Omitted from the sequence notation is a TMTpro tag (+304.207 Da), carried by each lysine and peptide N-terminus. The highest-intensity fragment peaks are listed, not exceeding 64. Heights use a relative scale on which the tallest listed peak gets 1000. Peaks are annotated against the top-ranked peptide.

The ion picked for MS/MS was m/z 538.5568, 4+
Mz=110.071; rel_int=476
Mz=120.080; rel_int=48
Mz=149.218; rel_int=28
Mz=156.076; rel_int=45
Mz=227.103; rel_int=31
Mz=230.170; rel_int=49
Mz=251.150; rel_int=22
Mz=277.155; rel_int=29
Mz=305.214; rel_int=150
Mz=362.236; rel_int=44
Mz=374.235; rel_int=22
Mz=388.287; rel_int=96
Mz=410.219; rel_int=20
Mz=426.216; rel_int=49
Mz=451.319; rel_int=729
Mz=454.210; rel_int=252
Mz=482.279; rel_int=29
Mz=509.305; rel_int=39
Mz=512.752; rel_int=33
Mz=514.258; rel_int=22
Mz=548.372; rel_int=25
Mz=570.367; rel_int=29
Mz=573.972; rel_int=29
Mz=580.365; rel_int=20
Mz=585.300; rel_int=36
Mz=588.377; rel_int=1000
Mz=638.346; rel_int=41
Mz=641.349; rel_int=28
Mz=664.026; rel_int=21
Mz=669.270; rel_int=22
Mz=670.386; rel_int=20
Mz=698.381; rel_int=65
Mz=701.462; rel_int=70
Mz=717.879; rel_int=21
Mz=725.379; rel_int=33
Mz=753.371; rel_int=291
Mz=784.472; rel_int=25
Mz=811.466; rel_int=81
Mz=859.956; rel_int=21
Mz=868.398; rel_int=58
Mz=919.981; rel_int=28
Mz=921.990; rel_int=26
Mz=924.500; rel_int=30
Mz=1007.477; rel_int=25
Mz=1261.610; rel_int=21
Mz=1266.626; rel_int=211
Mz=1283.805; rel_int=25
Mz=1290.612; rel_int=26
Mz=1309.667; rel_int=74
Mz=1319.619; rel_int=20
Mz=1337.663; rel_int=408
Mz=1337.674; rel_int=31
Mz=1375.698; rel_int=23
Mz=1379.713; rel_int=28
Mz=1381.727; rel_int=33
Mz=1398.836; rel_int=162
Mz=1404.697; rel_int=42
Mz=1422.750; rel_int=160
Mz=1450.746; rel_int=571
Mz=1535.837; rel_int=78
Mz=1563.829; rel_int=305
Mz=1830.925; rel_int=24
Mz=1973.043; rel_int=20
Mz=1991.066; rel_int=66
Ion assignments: {"y1 +K": 451.32, "y2 +H": 588.38, "y3 +L": 701.46, "y8": 1283.81, "y9 +D": 1398.84, "b1 +G": 362.24, "b2 +F": 509.31, "b3 +E": 638.35, "b4 +D": 753.37, "b5 +D": 868.40, "b6^2 +R": 512.75, "b8 +IE": 1266.63, "b9 +A": 1337.66, "b10 +L": 1450.75, "b11 +L": 1563.83, "y2-H2O": 570.37, "b6-NH3": 1007.48, "a4": 725.38, "a9": 1309.67, "a10": 1422.75, "a11": 1535.84, "LH internal": 251.15, "DRIE internal": 514.26, "imm. H": 110.07, "imm. F": 120.08, "intact tag": 305.21}
Proposed peptide: GFEDDRIEALLHK
How sure: 99%
PTMs: only the fixed ones
Formula: C84[13C]14H157N21[15N]4O28
Calculated monoisotopic mass: 2150.1981 Da
Precursor error: -0.0 ppm
Share of listed intensity explained: 77%
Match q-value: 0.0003
Protein match: Presequence protease, mitochondrial (Pitrm1, Q8K411)
Residues: 419-431
Taxon: Mus musculus
Neutral mass: 2150.198 Da
Order not shown by the fragments: I7-E8

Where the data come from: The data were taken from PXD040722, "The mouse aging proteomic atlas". Source organism: Mus musculus. The sample: strain: C57BL/6J; genotype: wild type; mixed in run: ages 6, 15, 24 and 30 months. The proteins had been digested by trypsin. Acquisition instrument: Orbitrap Fusion Lumos.